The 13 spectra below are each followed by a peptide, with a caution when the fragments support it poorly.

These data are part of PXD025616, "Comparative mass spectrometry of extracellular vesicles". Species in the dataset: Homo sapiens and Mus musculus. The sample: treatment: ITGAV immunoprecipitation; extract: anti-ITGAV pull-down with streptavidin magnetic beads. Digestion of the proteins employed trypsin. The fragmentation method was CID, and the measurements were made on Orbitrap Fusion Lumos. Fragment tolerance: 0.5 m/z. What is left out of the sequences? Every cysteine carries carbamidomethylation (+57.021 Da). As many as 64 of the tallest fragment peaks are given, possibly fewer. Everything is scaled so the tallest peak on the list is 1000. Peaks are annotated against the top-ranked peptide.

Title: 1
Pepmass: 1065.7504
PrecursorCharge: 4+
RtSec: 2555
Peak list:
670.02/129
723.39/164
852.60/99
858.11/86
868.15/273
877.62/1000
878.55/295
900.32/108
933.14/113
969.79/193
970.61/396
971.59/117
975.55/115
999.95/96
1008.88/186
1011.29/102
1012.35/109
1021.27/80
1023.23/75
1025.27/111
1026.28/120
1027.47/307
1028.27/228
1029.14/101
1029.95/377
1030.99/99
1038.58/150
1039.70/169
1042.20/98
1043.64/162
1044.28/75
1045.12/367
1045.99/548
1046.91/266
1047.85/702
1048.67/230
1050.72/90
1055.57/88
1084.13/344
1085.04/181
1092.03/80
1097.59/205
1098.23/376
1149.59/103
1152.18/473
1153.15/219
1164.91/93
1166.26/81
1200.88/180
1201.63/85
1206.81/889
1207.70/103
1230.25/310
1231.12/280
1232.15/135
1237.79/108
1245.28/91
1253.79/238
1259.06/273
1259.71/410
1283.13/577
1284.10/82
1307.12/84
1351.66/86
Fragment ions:
- 877.62: y15++
- 1152.18: y30+++
- 1084.13: y19++
- 1230.25: y32+++
- 1027.47: y27+++
- 1253.79: b24++
- 1149.59: y20++
- 1351.66: b14+
Candidates:
#1 AAEAAASAYYNPGNPHNVYMPTSQPPPPPYYPPEDKKTQ with an M+1 precursor, 0.45
#2 none of these, 0.55

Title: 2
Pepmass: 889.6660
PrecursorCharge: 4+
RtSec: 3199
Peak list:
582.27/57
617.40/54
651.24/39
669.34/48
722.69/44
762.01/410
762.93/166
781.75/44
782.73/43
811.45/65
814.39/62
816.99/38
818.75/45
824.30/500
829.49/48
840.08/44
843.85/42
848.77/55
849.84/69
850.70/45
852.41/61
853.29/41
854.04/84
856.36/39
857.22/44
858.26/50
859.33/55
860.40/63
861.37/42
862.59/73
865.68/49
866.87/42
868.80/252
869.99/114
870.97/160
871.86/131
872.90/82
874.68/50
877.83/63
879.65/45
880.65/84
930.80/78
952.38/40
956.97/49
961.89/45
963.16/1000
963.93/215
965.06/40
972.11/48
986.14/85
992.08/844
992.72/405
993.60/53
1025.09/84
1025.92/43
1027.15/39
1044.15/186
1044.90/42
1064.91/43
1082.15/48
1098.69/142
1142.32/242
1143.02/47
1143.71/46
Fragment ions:
- 963.16: y26+++
- 992.08: y27+++
- 868.80: y24+++
- 1142.32: y31+++
- 1025.09: y28+++
- 582.27: b5+
- 669.34: b6+
- 879.65: y8+
- 952.38: b8+
Candidates:
#1 MMYGVSPWGDSPIDFEDSAHVPCPRGHVIAAR with an M+1 precursor, 0.99
Theoretical neutral mass: 3553.6329 Da
Order not shown by the fragments: M2-G4, P7-W8, G9-P24, R25-R32

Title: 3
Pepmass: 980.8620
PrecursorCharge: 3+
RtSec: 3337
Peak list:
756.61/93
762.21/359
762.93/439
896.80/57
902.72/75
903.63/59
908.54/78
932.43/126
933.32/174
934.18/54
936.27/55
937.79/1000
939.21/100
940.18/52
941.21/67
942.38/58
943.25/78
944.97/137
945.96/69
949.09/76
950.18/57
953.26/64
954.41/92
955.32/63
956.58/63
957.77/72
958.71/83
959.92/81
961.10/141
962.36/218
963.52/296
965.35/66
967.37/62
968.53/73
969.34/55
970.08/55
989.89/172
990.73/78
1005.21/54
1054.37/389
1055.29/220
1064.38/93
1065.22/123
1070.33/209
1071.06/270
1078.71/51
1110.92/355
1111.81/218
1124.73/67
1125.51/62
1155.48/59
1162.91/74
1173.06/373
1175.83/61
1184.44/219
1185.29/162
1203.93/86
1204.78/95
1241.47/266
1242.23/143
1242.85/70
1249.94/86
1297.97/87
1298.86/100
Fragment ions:
- 1054.37: y19++
- 1110.92: y20++
- 1241.47: y22++
- 1184.44: y21++
- 962.36: b8+
- 989.89: y18++
- 932.43: y17++
- 756.61: y7+
- 1297.97: y23++
- 1155.48: b10-H2O+
Candidates:
#1 GCQLNFIENPVSQVEILKNKPLSVGR with an M+1 precursor, 0.45
#2 GCQLNFIEN(deam)PVSQVEILKNKPLSVGR, 0.20
#3 GCQLN(deam)FIENPVSQVEILKNKPLSVGR, 0.05
#4 GCQLNFIENPVSQVEILKN(deam)KPLSVGR, 0.05
#5 none of these, 0.25
The 1 Da shift has two readings: isotope or deamidation.

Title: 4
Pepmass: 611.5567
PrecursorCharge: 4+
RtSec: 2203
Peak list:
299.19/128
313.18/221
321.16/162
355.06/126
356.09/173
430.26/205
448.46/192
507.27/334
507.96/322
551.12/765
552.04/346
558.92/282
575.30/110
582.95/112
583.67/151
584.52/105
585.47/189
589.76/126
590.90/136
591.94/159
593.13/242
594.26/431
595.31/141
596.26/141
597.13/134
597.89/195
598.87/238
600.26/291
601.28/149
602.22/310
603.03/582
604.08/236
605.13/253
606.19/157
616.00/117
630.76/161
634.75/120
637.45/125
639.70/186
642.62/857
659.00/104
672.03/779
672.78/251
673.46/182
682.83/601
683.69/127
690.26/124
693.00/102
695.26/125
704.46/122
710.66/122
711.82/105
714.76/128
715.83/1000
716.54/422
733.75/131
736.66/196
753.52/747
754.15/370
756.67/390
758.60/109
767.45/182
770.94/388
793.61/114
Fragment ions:
- 715.83: b14++ or y20+++
- 672.03: y12++
- 551.12: b11++ or y10++
- 753.52: y21+++
- 682.83: y19+++
- 736.66: y13++
- 299.19: b3+
- 793.61: y15++
- 758.60: y6+
Candidates:
#1 ANLVKN(deam)GCGGEIESPASSFHVLR, 0.70
#2 AN(deam)LVKNGCGGEIESPASSFHVLR, 0.05
#3 none of these, 0.25
Too few site-determining ions to place the modification firmly.

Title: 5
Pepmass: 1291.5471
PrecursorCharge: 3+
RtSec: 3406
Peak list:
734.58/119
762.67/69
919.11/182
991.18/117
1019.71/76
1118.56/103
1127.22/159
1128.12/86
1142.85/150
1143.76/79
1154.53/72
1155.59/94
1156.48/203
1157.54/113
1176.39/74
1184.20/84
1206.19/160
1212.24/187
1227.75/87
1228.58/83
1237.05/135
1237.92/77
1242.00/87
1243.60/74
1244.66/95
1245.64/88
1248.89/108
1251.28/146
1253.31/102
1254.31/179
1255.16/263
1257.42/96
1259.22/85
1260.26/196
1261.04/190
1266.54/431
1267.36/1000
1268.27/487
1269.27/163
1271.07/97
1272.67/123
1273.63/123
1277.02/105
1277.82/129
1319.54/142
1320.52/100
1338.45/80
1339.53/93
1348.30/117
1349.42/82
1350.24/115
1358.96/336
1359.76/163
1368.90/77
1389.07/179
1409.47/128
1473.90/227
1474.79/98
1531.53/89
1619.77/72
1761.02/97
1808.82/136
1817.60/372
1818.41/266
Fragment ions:
- 1817.60: b38++
- 1358.96: b30++
- 1473.90: b32++
- 1156.48: y10+
- 919.11: b19++
- 1127.22: b25++
- 1319.54: y11+
- 1409.47: b31++
- 734.58: b15++
- 991.18: b21++
- 1157.54: y10+ isotope
- 1277.02: b29++
- 1320.52: y11+ isotope
- 1761.02: b37++
- 1155.59: b26++
- 1339.53: b13+
- 1531.53: b33++
- 1227.75: b28++
- 1184.20: b27++
- 1019.71: b22++
- 1154.53: b11+
- 1619.77: y15+
- 762.67: b16++
Candidates:
#1 GFGSFRFPSGNQGGAGPSQGSGGGTGGSVYTEDNDDDLYG with an M+1 precursor, 0.40
#2 GFGSFRFPSGN(deam)QGGAGPSQGSGGGTGGSVYTEDNDDDLYG, 0.10
#3 GFGSFRFPSGNQGGAGPSQ(deam)GSGGGTGGSVYTEDNDDDLYG, 0.10
#4 GFGSFRFPSGNQGGAGPSQGSGGGTGGSVYTEDN(deam)DDDLYG, 0.10
#5 none of these, 0.30

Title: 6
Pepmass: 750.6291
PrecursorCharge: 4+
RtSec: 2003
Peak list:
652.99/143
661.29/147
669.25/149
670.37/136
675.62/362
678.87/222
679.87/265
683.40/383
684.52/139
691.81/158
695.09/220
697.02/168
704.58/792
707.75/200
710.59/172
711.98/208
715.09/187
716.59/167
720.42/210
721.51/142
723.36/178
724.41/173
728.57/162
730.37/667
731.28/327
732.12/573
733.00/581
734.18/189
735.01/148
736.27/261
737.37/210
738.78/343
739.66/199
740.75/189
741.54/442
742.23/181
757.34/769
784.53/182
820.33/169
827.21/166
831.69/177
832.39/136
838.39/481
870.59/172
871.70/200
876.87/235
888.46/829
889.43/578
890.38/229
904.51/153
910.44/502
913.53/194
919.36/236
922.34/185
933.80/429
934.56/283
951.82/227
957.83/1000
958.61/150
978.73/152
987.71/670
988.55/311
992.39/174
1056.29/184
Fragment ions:
- 888.46: y8+
- 704.58: b21+++ or y13++
- 757.34: y21+++
- 987.71: b20++
- 730.37: b8+
- 889.43: y8+ isotope
- 910.44: y26+++ or b10-H2O+
- 838.39: y24+++
- 933.80: y17++ or y27+++
- 731.28: b8+ isotope
- 1056.29: b21++
Candidates:
#1 KAATDGADTPFGRSESAPTLHPYSPLSPK with an M+1 precursor, 0.99
Theoretical neutral mass: 2997.4832 Da
Order not shown by the fragments: K1-D5, G6-D8, T9-L20, P22-K29

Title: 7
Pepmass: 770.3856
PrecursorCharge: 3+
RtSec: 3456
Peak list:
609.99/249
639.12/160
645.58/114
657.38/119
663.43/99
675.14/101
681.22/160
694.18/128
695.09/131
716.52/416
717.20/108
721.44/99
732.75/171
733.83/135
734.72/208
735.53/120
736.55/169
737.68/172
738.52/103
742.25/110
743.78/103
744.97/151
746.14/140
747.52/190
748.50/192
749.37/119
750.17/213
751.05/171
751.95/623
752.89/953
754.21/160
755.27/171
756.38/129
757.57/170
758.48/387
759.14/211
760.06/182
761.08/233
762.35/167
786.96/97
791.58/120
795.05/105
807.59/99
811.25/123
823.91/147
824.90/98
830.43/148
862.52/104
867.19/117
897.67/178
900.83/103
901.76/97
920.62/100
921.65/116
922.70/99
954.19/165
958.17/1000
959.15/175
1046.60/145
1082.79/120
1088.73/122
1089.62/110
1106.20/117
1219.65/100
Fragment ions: no assignments
Candidates: no peptide assigned

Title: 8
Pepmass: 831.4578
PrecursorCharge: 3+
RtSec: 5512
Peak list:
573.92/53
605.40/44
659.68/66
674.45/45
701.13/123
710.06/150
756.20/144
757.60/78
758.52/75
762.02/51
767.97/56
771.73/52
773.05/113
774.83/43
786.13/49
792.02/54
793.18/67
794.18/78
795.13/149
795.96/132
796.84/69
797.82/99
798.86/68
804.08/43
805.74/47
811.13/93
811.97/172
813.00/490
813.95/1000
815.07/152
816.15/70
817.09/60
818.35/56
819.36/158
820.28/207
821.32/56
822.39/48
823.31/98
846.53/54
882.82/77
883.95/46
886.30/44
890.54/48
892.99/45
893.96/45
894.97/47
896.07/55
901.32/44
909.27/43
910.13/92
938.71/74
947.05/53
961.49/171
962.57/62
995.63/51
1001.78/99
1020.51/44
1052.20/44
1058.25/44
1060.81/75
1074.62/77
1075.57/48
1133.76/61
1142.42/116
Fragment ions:
- 961.49: b8+
- 823.31: y15++
- 1074.62: b9+
- 962.57: b8+ isotope
- 846.53: b7+
Candidates:
#1 DLLNFRSDLKVILMSATLNAEK with an M+1 precursor, 0.30
#2 none of these, 0.70

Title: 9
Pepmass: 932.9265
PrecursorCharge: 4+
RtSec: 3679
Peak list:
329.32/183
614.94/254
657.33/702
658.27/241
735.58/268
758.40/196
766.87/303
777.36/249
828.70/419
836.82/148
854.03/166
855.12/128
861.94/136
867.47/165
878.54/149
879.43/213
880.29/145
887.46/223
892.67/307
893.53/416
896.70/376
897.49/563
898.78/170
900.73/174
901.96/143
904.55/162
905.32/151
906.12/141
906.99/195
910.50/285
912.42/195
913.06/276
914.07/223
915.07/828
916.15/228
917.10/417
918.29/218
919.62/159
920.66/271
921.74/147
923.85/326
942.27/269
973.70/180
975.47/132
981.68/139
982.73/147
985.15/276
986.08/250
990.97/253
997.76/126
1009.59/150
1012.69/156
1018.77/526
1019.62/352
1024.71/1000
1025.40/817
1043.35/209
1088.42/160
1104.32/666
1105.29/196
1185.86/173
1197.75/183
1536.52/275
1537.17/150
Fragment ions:
- 657.33: y5+
- 942.27: b26+++
- 990.97: b18++
- 658.27: y5+ isotope
- 887.46: y7-H2O+
- 758.40: y6+
- 329.32: y5++
- 1185.86: b32+++
- 1088.42: y9-H2O+
- 1537.17: b28++
- 975.47: y8-NH3+
Candidates:
#1 MSFSSNLN(deam)HYGM(ox)THVASVSDVLLDNSFTPPCQR, 0.25
#2 MSFSSN(deam)LNHYGM(ox)THVASVSDVLLDNSFTPPCQR, 0.20
#3 MSFSSNLNHYGM(ox)THVASVSDVLLDN(deam)SFTPPCQR, 0.15
#4 MSFSSNLNHYGM(ox)THVASVSDVLLDNSFTPPCQR with an M+1 precursor, 0.15
#5 none of these, 0.25

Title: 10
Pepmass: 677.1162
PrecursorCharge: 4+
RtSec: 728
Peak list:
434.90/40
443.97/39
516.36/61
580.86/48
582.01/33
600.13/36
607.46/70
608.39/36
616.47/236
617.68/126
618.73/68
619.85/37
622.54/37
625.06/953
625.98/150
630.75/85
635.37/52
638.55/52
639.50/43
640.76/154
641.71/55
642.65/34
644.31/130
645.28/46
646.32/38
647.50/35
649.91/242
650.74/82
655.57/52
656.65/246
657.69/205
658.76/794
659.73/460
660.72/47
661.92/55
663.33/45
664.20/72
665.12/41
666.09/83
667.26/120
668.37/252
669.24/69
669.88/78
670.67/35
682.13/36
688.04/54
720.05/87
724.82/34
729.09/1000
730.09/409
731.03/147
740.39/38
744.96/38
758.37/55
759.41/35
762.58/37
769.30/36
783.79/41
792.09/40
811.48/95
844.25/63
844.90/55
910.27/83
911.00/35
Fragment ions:
- 729.09: b12++
- 625.06: y11++
- 656.65: y17+++
- 649.91: b17+++
- 644.31: y5+
- 720.05: b12-H2O++
- 630.75: b10++
- 910.27: b16++
- 516.36: y4+
- 758.37: y6+
- 645.28: y5+ isotope
- 759.41: y6+ isotope
Candidates:
#1 EKPRVQEKQHPVPPPAQNQNQVR with an M+1 precursor, 0.85
#2 none of these, 0.15
Theoretical neutral mass: 2703.4317 Da
Order not shown by the fragments: E1-Q6, E7-H10, P11-V12, P13-A16, N20-R23

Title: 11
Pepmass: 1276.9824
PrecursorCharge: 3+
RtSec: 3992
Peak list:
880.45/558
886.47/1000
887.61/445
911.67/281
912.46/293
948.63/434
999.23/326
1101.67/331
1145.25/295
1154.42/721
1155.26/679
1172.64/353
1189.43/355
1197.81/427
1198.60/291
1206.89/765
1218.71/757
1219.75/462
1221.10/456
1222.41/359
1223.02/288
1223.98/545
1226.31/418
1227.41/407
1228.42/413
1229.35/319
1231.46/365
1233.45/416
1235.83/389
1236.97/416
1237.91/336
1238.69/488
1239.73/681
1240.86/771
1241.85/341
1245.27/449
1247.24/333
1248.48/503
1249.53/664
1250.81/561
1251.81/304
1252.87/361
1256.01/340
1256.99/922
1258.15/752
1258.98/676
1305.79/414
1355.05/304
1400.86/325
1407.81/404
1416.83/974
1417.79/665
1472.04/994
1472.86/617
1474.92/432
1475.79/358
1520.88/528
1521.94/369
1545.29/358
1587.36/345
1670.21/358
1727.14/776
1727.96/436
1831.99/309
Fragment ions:
- 886.47: y8+
- 1416.83: y13+
- 1218.71: b12+
- 1417.79: y13+ isotope
- 880.45: b8+
- 1520.88: b30++
- 1219.75: b12+ isotope
- 887.61: y8+ isotope
- 1305.79: b13+
- 1670.21: b33++
- 1172.64: y11+
- 1256.01: b25++
- 1101.67: y10+
- 1831.99: y18+
Candidates:
#1 LGQRPLSQPAGISTN(deam)PFMTGPSSSPFASKPPTTNPFL, 0.40
#2 LGQRPLSQPAGISTNPFMTGPSSSPFASKPPTTNPFL with an M+1 precursor, 0.15
#3 LGQR(cit)PLSQPAGISTNPFMTGPSSSPFASKPPTTNPFL, 0.10
#4 none of these, 0.35

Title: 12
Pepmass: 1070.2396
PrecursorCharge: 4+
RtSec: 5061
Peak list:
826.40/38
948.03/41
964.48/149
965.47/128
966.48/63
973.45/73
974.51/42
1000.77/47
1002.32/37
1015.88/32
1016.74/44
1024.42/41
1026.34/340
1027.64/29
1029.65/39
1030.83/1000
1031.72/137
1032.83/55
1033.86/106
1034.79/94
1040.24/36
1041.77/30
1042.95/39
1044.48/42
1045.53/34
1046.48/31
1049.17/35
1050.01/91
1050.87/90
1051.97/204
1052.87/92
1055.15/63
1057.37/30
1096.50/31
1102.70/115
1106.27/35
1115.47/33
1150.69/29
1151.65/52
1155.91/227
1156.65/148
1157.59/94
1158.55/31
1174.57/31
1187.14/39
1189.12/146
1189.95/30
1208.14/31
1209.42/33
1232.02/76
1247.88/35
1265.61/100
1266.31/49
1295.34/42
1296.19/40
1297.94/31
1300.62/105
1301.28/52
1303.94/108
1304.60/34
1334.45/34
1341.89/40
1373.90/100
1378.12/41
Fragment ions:
- 1030.83: y26-H2O+++ or y26-NH3+++
- 1026.34: y9-H2O+
- 1155.91: y29+++
- 1303.94: y33+++
- 1033.86: b18++
- 1300.62: b34+++
- 1265.61: y32+++
- 1373.90: y35+++
- 973.45: y8+
- 974.51: y8+ isotope
- 1044.48: y9+
- 826.40: y7+
- 1045.53: y9+ isotope
Candidates:
#1 GTPLDTEVPMERVFDYSEYWEGARGLYAAFDCTATMK with an M+1 precursor, 0.98
Theoretical neutral mass: 4275.9228 Da
Order not shown by the fragments: G1-T2, P3-L4, T6-V8, P9-E18, Y19-A28, D31-A34, T35-K37

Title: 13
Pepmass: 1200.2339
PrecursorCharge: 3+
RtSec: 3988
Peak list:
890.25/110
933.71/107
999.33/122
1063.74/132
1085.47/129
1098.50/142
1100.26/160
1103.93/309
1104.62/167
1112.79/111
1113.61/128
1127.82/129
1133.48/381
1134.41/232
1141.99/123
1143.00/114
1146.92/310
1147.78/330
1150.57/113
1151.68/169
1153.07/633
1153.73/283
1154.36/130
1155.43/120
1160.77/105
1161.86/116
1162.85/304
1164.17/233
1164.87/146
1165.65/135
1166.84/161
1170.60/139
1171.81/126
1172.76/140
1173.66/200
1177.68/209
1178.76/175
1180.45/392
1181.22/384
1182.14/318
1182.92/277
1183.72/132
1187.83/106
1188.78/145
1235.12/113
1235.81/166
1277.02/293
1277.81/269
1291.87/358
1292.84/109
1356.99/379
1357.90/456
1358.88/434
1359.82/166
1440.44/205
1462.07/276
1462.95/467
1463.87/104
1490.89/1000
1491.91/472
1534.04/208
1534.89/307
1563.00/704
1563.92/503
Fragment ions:
- 1490.89: y27++
- 1563.00: y29++
- 1153.07: y32+++
- 1356.99: y24++
- 1291.87: y23++
- 1177.68: y10+ or y21++
- 1063.74: y19++
- 999.33: y18++ or b11-H2O+
- 1235.12: y22++
Candidates:
#1 AAFGQGSGPIMLDEVQ(deam)CTGTEASLADCKSLGWLK, 0.65
#2 none of these, 0.35